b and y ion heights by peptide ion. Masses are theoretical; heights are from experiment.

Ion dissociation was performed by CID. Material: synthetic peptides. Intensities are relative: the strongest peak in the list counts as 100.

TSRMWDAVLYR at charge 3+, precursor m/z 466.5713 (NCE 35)
(226.137 5) (y3++)
(275.671 9) (y4++)
(311.190 5) (y5++)
(331.658 6) (b5++)
(338.182 29) (y2)
(345.188 2) (b3)
(368.703 2) (y6++)
(389.171 19) (b6++)
(424.690 28) (b7++)
(451.266 100) (y3)
(474.224 10) (b8++)
(476.229 1) (b4)
(530.766 10) (b9++)
(550.335 27) (y4)
(605.313 4) (y9++)
(612.298 2) (b10++)
(621.372 11) (y5)
(648.830 4) (y10++)
(662.308 6) (b5)
(736.399 4) (y6)
(777.335 9) (b6)
(848.372 15) (b7)
(947.440 4) (b8)

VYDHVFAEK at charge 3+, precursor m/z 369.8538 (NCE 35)
(147.113 2) (y1)
(258.116 1) (b4++)
(263.139 5) (b2)
(297.168 3) (y5++)
(307.650 2) (b5++)
(347.193 3) (y3)
(423.211 39) (y7++)
(481.224 1) (b8++)
(494.261 6) (y4)
(504.743 100) (y8++)
(515.225 4) (b4)
(593.329 2) (y5)

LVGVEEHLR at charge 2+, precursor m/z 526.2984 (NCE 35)
(175.119 2) (y1)
(213.160 12) (b2)
(270.181 7) (b3)
(288.203 5) (y2)
(342.177 4) (y5++)
(369.250 5) (b4)
(391.711 3) (y6++)
(420.222 100) (y7++)
(425.262 7) (y3)
(469.756 31) (y8++)
(498.292 3) (b5)
(554.305 12) (y4)
(627.335 1) (b6)
(683.347 48) (y5)
(764.394 4) (b7)
(782.416 5) (y6)
(839.437 84) (y7)
(877.478 5) (b8)
(938.505 2) (y8)